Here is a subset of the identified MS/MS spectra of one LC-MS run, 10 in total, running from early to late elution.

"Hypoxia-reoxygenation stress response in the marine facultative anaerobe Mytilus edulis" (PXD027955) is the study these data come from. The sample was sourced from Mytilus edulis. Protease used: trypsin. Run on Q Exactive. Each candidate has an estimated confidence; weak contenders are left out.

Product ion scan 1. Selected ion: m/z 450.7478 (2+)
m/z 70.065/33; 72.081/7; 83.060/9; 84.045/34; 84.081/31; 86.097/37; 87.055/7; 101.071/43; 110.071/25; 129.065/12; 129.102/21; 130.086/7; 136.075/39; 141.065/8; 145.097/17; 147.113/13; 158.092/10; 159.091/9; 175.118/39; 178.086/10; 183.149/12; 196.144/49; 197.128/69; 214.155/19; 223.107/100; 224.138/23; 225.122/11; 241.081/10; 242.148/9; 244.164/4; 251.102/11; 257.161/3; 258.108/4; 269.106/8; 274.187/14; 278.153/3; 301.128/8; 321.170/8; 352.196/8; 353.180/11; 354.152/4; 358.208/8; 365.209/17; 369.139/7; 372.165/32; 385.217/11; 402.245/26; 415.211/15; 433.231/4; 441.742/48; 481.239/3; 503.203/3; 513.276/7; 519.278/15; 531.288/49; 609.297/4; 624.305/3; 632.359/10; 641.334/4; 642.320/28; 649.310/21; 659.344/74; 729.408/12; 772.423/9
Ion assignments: 175.118 y1 | 274.187 y2 | 402.245 y3 | 531.288 y4 | 659.344 y5 | 772.423 y6 | 242.148 b2 | 158.092 y1-NH3 | 257.161 y2-NH3 | 385.217 y3-NH3 | 513.276 y4-H2O | 641.334 y5-H2O | 642.320 y5-NH3 | 321.170 y5-H2O++ | 224.138 b2-H2O | 225.122 b2-NH3 | 352.196 b3-H2O | 353.180 b3-NH3 | 481.239 b4-H2O | 609.297 b5-H2O | 101.071 a1 | 214.155 a2 | 441.742 precursor-H2O++ | 258.108 internal-QE | 72.081 imm V | 84.045 imm E-H2O | 86.097 imm L/I
Possible sequences:
  QLQEQVR (0.99)
Formula: C37H65N13O13; Theoretical neutral mass: 899.4825 Da; Error: -1.6 ppm; Matched intensity: 45%; From protein: Transcription factor BTF3 (MEDL_8644, A0A8S3Q9C1); Protein positions: 32-38; Taxon: Mytilus edulis

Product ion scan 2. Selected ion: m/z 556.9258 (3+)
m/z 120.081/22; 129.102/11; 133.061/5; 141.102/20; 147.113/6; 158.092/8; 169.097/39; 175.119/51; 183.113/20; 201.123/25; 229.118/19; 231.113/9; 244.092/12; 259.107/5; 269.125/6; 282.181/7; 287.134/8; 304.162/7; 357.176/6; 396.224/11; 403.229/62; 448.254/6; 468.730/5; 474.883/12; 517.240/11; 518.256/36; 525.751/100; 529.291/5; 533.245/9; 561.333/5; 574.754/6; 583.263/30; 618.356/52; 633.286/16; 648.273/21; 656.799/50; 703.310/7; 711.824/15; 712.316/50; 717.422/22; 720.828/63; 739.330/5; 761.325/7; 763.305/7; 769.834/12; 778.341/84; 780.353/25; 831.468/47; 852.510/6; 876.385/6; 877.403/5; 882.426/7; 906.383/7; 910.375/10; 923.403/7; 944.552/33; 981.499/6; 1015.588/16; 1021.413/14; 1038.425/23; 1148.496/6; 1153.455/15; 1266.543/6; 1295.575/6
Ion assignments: 175.119 y1 | 304.162 y2 | 403.229 y3 | 518.256 y4 | 633.286 y5 | 780.353 y6 | 468.730 y7++ | 525.751 y8++ | 583.263 y9++ | 656.799 y10++ | 720.828 y11++ | 778.341 y12++ | 229.118 b2 | 357.176 b3 | 1266.543 b10 | 158.092 y1-NH3 | 287.134 y2-NH3 | 517.240 y8-NH3++ | 1148.496 y9-NH3 | 574.754 y9-NH3++ | 1295.575 y10-NH3 | 711.824 y11-H2O++ | 712.316 y11-NH3++ | 769.834 y12-NH3++ | 201.123 a2 | 244.092 internal-DQ | 533.245 internal-FDNR | 120.081 imm F
Possible sequences:
  LDQFDNRFDDVER (0.99)
Formula: C71H105N21O26; Theoretical neutral mass: 1667.7540 Da; Error: +1.0 ppm; Matched intensity: 60%

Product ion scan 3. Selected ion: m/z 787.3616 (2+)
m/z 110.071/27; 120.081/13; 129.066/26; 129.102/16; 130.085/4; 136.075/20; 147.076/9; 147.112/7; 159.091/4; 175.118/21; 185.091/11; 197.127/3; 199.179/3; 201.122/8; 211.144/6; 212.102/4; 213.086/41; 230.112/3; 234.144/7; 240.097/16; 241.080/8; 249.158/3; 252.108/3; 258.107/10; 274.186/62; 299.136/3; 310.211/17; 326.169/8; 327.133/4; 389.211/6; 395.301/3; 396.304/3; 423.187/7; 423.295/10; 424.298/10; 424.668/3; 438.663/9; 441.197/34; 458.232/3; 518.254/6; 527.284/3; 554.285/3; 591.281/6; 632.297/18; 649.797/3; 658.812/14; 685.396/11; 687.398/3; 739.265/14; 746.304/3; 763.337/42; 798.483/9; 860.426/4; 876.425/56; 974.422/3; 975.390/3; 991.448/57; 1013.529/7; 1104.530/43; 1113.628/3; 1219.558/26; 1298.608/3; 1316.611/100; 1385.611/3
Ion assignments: 175.118 y1 | 274.186 y2 | 389.211 y3 | 518.254 y4 | 632.297 y5 | 763.337 y6 | 876.425 y7 | 991.448 y8 | 1104.530 y9 | 1219.558 y10 | 1316.611 y11 | 658.812 y11++ | 258.107 b2 | 746.304 y6-NH3 | 974.422 y8-NH3 | 1298.608 y11-H2O | 649.797 y11-H2O++ | 240.097 b2-H2O | 241.080 b2-NH3 | 230.112 a2 | 185.091 internal-PD-CO | 213.086 internal-PD | 326.169 internal-PDL | 441.197 internal-PDLD
Possible sequences:
  EQPDLDLMNEDVR (0.99)
Formula: C64H104N18O26S; Theoretical neutral mass: 1572.7090 Da; Error: -0.2 ppm; Matched intensity: 66%

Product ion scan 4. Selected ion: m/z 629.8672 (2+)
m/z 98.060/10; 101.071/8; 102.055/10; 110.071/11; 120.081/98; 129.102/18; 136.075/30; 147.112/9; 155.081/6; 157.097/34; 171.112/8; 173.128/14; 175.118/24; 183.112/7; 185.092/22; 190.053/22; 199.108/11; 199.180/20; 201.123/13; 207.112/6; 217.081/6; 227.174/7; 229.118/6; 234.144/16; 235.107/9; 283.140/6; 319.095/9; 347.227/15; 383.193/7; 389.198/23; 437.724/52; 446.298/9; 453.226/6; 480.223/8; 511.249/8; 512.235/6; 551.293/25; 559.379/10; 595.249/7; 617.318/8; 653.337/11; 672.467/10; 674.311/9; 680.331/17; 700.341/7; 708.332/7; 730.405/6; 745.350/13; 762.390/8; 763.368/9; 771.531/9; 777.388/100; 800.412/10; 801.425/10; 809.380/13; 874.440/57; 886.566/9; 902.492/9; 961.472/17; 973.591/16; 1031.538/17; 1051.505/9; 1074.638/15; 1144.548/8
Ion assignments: 147.112 y1 | 234.144 y2 | 347.227 y3 | 446.298 y4 | 559.379 y5 | 672.467 y6 | 771.531 y7 | 886.566 y8 | 973.591 y9 | 1074.638 y10 | 185.092 b2 | 129.102 y1-H2O | 157.097 a2
Possible sequences:
  SPTSDVILVLSK (0.99)
Formula: C56H99N13O19; Theoretical neutral mass: 1257.7180 Da; Error: +1.5 ppm; Matched intensity: 19%; From protein: Homeobox domain-containing protein (MEDL_15929, A0A8S3QWY8); Protein positions: 94-105; Taxon: Mytilus edulis

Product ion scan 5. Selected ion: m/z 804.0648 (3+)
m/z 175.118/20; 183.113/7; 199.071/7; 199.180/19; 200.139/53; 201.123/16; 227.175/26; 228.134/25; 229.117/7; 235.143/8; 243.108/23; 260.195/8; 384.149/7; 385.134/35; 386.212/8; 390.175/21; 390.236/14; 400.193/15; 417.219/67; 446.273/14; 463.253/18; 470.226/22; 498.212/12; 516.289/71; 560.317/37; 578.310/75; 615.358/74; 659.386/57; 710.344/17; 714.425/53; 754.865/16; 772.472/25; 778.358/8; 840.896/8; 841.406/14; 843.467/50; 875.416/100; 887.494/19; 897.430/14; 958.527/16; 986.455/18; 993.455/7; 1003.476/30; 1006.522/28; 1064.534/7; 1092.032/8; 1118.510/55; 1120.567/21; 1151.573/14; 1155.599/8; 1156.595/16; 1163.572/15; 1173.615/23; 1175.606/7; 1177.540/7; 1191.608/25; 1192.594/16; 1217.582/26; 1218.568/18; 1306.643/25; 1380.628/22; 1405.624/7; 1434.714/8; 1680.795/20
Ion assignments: 175.118 y1 | 417.219 y4 | 516.289 y5 | 615.358 y6 | 714.425 y7 | 843.467 y8 | 1006.522 y9 | 1120.567 y10 | 1191.608 y11 | 1306.643 y12 | 1434.714 y13 | 1680.795 y15 | 840.896 y15++ | 897.430 y16++ | 1092.032 y19++ | 228.134 b2 | 470.226 b4 | 400.193 y4-NH3 | 1173.615 y11-H2O | 200.139 a2 | 201.123 internal-EV-CO | 229.117 internal-EV | 243.108 internal-NQ | 390.175 internal-NQF | 841.406 y15++ isotope
Possible sequences:
  NINQFIMDKDANYEVVVGGQR (0.99)
Formula: C104H164N30O34S; Theoretical neutral mass: 2409.1747 Da; Error: -0.9 ppm; Matched intensity: 46%; From protein: PDPR (MEDL_41293, A0A8S3T426); Protein positions: 500-520; Taxon: Mytilus edulis
Probable co-eluting peptide: ILYVDQPGFGMPNR/2 at m/z 803.91, with 227.175 b2 | 386.212 y3 | 390.236 b3 | 875.416 y8 | 1003.476 y9 | 1380.628 y12

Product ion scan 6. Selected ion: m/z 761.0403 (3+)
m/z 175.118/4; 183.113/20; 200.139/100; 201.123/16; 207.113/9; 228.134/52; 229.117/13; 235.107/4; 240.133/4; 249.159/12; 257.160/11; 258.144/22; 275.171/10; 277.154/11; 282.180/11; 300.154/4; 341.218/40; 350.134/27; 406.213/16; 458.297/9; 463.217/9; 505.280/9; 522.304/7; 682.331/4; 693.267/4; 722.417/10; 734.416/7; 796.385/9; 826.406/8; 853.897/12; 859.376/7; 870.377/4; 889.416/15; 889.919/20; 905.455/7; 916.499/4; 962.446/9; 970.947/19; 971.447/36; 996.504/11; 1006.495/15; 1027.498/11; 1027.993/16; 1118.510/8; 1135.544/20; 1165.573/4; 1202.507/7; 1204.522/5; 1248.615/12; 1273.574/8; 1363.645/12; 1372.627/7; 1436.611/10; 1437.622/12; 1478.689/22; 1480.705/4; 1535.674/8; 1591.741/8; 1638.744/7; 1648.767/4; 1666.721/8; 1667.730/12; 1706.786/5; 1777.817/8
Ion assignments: 275.171 y2 | 406.213 y3 | 505.280 y4 | 905.455 y7 | 1006.495 y8 | 1135.544 y9 | 1248.615 y10 | 1363.645 y11 | 682.331 y11++ | 1478.689 y12 | 1591.741 y13 | 796.385 y13++ | 1706.786 y14 | 853.897 y14++ | 1777.817 y15 | 889.416 y15++ | 970.947 y16++ | 1027.498 y17++ | 228.134 b2 | 341.218 b3 | 257.160 y2-H2O | 258.144 y2-NH3 | 1118.510 y9-NH3 | 962.446 y16-NH3++ | 200.139 a2 | 201.123 internal-DI-CO | 207.113 internal-YA-CO | 229.117 internal-DI | 235.107 internal-YA | 249.159 internal-IY-CO | 277.154 internal-IY | 300.154 internal-ADI | 350.134 internal-YAD | 463.217 internal-IYAD | 889.919 y15++ isotope | 971.447 y16++ isotope | 1027.993 y17++ isotope
Possible sequences:
  NLIYADIDDIETRDEVMQK (0.99)
Formula: C97H157N25O36S; Theoretical neutral mass: 2280.0944 Da; Error: +2.1 ppm; Matched intensity: 75%; From protein: Mitochondrial proton/calcium exchanger protein (MEDL_37658, A0A8S3T1Q3); Protein positions: 607-625; Taxon: Mytilus edulis

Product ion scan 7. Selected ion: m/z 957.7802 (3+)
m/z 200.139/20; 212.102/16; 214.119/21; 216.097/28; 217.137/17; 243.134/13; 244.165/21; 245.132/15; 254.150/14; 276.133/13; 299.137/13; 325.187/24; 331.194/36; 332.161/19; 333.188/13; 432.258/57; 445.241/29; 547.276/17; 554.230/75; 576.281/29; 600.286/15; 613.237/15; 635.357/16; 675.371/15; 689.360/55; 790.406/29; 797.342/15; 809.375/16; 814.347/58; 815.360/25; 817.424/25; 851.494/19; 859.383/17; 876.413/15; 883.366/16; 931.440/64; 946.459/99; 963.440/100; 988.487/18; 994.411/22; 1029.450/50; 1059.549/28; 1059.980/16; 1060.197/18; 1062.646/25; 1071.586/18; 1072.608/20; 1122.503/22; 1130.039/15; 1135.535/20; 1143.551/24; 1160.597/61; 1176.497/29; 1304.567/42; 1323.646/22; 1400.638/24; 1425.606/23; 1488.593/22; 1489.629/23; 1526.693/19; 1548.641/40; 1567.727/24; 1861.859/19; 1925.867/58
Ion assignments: 333.188 y3 | 432.258 y4 | 547.276 y5 | 675.371 y6 | 790.406 y7 | 1488.593 y12 | 1925.867 y16 | 963.440 y16++ | 245.132 b2 | 332.161 b3 | 946.459 b9 | 1135.535 y10-CH4SO | 1861.859 y16-CH4SO | 931.440 y16-CH4SO++ | 600.286 b6-H2O | 815.360 b8-H2O | 217.137 a2 | 325.187 internal-PIN
Possible sequences:
  LMSANTQSIPINIEC(+57.02)FM(+15.99)DDKDVTGR (0.90)
Formula: C119H195N33O43S3; Theoretical neutral mass: 2870.3249 Da; Error: -2.1 ppm; Matched intensity: 35%

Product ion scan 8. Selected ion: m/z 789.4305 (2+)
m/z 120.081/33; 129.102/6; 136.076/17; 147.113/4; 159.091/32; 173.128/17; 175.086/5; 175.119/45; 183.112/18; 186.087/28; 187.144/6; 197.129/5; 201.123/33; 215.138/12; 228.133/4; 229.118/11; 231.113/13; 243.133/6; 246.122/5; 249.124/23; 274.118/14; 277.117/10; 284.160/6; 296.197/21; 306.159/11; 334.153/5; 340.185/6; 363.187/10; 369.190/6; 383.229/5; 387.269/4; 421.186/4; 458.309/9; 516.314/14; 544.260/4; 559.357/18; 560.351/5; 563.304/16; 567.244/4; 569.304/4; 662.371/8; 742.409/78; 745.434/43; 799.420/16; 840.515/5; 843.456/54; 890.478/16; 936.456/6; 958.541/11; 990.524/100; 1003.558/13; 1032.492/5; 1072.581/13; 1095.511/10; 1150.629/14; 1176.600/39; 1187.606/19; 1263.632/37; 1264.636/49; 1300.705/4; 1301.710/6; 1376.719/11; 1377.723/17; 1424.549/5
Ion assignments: 147.113 y1 | 363.187 y3 | 563.304 y5 | 662.371 y6 | 890.478 y8 | 1003.558 y9 | 1150.629 y10 | 186.087 b2 | 129.102 y1-H2O | 120.081 imm F
Possible sequences:
  ANLEFIDIVSIDTK (0.90)
Formula: C71H116N16O24; Theoretical neutral mass: 1576.8348 Da; Error: +7.4 ppm; Matched intensity: 14%; From protein: Neurotransmitter-gated ion-channel ligand-binding domain-containing protein (MEDL_24482, A0A8S3RPW3); Protein positions: 52-65; Taxon: Mytilus edulis

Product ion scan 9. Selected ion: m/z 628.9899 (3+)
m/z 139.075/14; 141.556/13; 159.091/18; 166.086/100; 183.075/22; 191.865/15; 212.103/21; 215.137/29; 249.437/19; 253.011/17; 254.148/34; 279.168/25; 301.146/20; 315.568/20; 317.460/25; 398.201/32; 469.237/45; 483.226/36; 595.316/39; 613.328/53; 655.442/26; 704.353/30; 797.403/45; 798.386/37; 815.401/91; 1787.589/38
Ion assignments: 166.086 y1 | 279.168 y2 | 301.146 b3 | 613.328 b6 | 815.401 b8 | 183.075 b2-NH3 | 483.226 b5-NH3 | 595.316 b6-H2O | 797.403 b8-H2O | 798.386 b8-NH3 | 215.137 internal-TI
Possible sequences:
  QATQALMAFASASGLGTIF (0.90)
Formula: C84H133N21O26S; Theoretical neutral mass: 1883.9451 Da; Error: +1.5 ppm; Matched intensity: 58%; From protein: MICOS complex subunit MIC60 (MEDL_49631, A0A8S3TUH2); Protein positions: 686-704; Taxon: Mytilus edulis

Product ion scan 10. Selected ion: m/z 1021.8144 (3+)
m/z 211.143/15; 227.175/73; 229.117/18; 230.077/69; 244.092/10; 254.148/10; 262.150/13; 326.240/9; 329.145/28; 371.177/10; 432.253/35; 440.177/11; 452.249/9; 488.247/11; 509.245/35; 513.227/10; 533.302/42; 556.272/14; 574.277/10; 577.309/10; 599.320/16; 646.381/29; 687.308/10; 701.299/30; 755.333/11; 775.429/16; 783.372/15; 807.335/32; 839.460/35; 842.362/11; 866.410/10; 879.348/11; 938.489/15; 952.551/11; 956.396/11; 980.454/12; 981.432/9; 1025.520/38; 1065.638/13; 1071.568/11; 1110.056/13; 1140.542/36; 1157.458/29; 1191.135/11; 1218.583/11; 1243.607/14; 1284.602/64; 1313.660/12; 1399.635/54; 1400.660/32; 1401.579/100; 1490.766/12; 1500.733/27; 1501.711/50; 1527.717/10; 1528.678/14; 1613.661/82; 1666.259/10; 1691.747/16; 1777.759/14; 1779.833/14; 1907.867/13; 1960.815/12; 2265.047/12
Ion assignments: 262.150 y2 | 432.253 y4 | 533.302 y5 | 646.381 y6 | 775.429 y7 | 938.489 y8 | 1025.520 y9 | 1140.542 y10 | 1284.602 y12 | 1399.635 y13 | 1527.717 y14 | 1777.759 y16 | 230.077 b2 | 329.145 b3 | 556.272 b6 | 687.308 b7 | 1779.833 b16 | 755.333 y14-H2O++ | 440.177 b5-NH3 | 783.372 b8-NH3
Possible sequences:
  DNVAGVMLPIFESYQDGSDSYELTGLSR (0.99)
Formula: C133H203N33O48S; Theoretical neutral mass: 3062.4179 Da; Error: +1.1 ppm; Matched intensity: 37%; From protein: ATPeV1D (MEDL_53094, A0A8S3UEZ0); Protein positions: 99-126; Taxon: Mytilus edulis